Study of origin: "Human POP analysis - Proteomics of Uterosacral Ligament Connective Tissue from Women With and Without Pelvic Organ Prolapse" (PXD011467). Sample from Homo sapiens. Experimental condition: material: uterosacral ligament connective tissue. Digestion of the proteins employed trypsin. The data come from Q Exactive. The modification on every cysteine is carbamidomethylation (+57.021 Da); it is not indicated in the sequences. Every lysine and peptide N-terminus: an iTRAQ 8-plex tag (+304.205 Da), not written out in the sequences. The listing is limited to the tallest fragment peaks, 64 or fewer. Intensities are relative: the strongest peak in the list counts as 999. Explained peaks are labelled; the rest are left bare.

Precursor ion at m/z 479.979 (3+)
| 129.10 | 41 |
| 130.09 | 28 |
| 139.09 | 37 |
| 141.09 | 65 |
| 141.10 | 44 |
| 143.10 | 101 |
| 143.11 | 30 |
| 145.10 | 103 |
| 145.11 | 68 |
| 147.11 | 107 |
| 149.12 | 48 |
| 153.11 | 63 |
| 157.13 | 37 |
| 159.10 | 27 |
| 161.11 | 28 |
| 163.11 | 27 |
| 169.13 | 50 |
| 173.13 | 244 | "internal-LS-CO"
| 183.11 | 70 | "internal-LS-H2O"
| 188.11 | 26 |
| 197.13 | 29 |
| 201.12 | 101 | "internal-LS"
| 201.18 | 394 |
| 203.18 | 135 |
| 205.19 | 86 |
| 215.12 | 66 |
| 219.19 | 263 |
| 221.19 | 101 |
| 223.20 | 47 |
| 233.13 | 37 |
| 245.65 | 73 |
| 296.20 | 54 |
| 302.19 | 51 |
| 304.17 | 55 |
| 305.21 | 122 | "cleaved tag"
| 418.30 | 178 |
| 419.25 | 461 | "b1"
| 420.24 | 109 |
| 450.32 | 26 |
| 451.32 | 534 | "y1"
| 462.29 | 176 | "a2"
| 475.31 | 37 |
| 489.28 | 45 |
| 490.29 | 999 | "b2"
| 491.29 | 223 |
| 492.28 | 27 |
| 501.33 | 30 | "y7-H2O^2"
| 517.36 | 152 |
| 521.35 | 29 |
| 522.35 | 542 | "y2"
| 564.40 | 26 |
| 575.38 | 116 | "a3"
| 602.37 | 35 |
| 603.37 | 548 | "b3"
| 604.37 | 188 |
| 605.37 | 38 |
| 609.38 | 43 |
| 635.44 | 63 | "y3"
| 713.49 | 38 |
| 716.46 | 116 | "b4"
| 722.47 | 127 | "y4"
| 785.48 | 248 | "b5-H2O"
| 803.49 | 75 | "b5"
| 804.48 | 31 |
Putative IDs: {"NALLSLAK": "99%"}
PTMs: only the fixed ones; Elemental formula: C51[13C]14H116N16[15N]2O17; Bond coverage: 7 of 7; Protein: Annexin A1 (ANXA1, P04083); Species: Homo sapiens